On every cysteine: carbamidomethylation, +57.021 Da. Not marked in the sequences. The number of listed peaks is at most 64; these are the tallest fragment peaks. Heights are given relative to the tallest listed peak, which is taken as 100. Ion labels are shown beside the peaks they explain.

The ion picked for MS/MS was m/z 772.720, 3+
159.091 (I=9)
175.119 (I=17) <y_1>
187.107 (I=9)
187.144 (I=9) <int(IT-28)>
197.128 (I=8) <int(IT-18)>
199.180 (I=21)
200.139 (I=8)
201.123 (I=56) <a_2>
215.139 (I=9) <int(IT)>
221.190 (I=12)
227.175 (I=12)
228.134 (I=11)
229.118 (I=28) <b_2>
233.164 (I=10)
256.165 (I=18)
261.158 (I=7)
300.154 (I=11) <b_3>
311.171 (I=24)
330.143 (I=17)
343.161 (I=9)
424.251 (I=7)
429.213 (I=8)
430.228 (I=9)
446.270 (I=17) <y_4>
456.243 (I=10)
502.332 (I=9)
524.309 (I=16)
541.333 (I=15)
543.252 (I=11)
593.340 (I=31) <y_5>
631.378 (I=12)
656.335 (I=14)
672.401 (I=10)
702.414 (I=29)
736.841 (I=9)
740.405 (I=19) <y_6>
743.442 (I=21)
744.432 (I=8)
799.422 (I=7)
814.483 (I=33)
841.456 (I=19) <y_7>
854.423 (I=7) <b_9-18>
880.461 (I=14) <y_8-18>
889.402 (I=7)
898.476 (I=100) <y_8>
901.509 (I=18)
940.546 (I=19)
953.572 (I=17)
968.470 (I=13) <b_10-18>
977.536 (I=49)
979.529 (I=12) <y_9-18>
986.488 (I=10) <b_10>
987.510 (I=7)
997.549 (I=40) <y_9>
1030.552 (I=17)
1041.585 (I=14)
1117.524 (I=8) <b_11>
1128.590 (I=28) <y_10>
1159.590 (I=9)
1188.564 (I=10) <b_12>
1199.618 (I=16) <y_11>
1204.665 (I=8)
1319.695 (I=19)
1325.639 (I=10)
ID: DIAGTELATNMAMVGTFFGITR
Probability correct: 99%
Mods: none | Formula: C101H162N26O32S2 | Intensity explained: 45% | Bond coverage: 12 of 21 | From protein: Ferredoxin oxidoreductase gamma subunit (forG2, O67231) | Species: Aquifex aeolicus | Observed mass: 2315.138 Da | Order not fixed by the main ion series: D1-I2, G4-N10, G19-T21
Further peaks fit a co-eluting peptide: LIDNLYAAIDAVVR, 2+, precursor 773.44. Ions: b_2 227.175, b_4 456.243, y_6 672.401, y_7 743.442, y_8 814.483, y_9 977.536, y_11 1204.665, y_12 1319.695

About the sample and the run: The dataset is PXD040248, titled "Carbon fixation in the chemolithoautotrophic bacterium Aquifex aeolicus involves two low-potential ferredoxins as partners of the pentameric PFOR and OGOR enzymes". This sample is of Aquifex aeolicus origin. Sample conditions: strain: VF5; material: cells; medium: SME mineral medium with thiosulfate under H2/CO2; time: late exponential phase; extract: total protein extract (5% SDS), S-Trap digestion. Digestion: trypsin. MS2 spectra: HCD, acquired on Q Exactive.